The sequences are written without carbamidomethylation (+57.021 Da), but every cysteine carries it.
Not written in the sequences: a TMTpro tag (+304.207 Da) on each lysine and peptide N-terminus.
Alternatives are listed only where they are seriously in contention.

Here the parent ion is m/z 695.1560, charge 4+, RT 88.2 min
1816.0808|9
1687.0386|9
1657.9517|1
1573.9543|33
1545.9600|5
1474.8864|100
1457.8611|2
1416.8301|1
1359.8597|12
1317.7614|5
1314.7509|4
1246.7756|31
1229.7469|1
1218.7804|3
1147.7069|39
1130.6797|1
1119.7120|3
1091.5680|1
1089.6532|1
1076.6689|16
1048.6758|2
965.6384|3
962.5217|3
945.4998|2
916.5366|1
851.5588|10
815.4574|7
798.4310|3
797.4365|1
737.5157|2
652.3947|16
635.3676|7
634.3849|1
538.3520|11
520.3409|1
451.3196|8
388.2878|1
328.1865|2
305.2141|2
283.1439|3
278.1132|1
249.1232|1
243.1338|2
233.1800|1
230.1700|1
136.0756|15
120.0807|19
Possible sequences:
1. KNPQAVLDVLEFYNSK (confidence 99%)
PTMs: only the fixed ones
Theoretical neutral mass: 2776.5945 Da
Intensity explained: 94%
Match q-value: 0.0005
Organism: Rattus norvegicus
Neutral mass: 2776.595 Da
Order not shown by the fragments: P3-Q4
Assignments:
y1	451.3196
y2	538.3520
y3	652.3947
y4	815.4574
y5	962.5217
y6	1091.5680
b1	737.5157
b2	851.5588
b4	1076.6689
b5	1147.7069
b6	1246.7756
b7	1359.8597
b8	1474.8864
b9	1573.9543
b10	1687.0386
b11	1816.0808
y2-H2O	520.3409
y3-H2O	634.3849
y3-NH3	635.3676
y4-NH3	798.4310
y5-NH3	945.4998
b5-NH3	1130.6797
b6-NH3	1229.7469
b8-NH3	1457.8611
a4	1048.6758
a5	1119.7120
a6	1218.7804
a9	1545.9600
int. LE	243.1338
int. YN	278.1132
int. VLD	328.1865
immonium F	120.0807
immonium Y	136.0756
tag ion	305.2141

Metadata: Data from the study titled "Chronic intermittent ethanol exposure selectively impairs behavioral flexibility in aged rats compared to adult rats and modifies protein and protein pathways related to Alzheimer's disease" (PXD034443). Sampled organism(s): Rattus norvegicus. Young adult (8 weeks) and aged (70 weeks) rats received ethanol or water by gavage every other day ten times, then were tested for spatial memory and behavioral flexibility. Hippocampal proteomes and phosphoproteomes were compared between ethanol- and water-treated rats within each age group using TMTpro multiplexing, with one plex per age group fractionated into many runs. Experimental condition: material: hippocampus; time: aged (70 weeks old at start); tmt mix: ethanol gavage and water gavage rats; fraction: 5. The protease used was trypsin. The instrument was Q Exactive HF.